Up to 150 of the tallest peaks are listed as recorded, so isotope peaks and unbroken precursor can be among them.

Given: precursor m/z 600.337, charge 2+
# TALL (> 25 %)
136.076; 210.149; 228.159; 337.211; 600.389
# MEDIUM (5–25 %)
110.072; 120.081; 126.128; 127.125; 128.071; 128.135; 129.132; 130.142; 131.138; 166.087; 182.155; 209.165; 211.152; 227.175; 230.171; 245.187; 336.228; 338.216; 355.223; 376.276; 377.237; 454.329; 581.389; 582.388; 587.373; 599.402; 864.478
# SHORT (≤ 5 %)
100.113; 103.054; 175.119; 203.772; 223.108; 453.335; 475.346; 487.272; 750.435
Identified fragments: [(166.09, "y1"), (223.11, "y2"), (377.24, "b1"), (587.37, "b3"), (750.44, "b4"), (864.48, "b5"), (120.08, "F immonium"), (136.08, "Y immonium"), (230.17, "whole tag"), (126.13, "reporter ion"), (127.13, "reporter ion"), (128.14, "reporter ion"), (129.13, "reporter ion"), (130.14, "reporter ion"), (131.14, "reporter ion")]
Rank 1: (tmt)-FPLYNLGF, almost certain
Elemental formula: C58[13C]4H87N10[15N]O13 | Calculated monoisotopic mass: 1198.6589 Da | Intensity explained: 39% | Bonds covered: 6 of 7 | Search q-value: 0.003 | Specificity: one end was not made by the enzyme

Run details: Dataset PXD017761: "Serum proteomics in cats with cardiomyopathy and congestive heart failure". The material is from Felis catus. The sample: material: serum. The digesting enzyme was trypsin. Measurements were performed with Q Exactive as the instrument.